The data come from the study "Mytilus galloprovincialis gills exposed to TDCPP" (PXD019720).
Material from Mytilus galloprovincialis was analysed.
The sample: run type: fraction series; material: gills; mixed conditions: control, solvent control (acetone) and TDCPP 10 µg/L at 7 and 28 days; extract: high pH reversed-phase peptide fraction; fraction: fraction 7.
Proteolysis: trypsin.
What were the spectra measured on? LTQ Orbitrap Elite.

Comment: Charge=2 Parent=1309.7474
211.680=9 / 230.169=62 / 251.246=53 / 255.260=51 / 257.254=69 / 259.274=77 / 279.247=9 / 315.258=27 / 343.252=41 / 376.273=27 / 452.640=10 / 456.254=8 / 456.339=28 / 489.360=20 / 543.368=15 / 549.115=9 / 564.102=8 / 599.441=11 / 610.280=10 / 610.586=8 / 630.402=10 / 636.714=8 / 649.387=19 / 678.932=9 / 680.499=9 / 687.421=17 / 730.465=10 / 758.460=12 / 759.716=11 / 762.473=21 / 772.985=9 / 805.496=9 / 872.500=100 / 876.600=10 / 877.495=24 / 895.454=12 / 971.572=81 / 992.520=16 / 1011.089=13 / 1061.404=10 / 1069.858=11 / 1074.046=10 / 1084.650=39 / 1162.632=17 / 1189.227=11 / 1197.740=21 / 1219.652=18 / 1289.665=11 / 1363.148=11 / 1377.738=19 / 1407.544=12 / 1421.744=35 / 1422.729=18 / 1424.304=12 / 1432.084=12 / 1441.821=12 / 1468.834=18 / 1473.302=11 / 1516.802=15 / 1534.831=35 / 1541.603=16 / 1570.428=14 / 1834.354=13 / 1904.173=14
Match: [TMT6plex]-ILSSGANVILTTGGIDDLC[Carbamidomethyl]LK[TMT6plex]
Posterior probability: 0.99
Theoretical neutral mass: 2617.4766 Da
Share of listed intensity explained: 52%
Source protein: T-complex protein 1 subunit alpha (MGAL_10B085441, A0A8B6DIG2)
Protein positions: 289-309
Order not shown by the fragments: G14-I15
Peaks accounted for: 376.273 y1; 489.360 y2; 649.387 y3; 762.473 y4; 877.495 y5; 992.520 y6; 1162.632 y8; 1219.652 y9; 1421.744 y11; 1534.831 y12; 343.252 b1; 456.339 b2; 543.368 b3; 630.402 b4; 687.421 b5; 758.460 b6; 872.500 b7; 971.572 b8; 1084.650 b9; 1197.740 b10; 1516.802 y12-18; 315.258 a1; 730.465 a6; 230.169 whole tag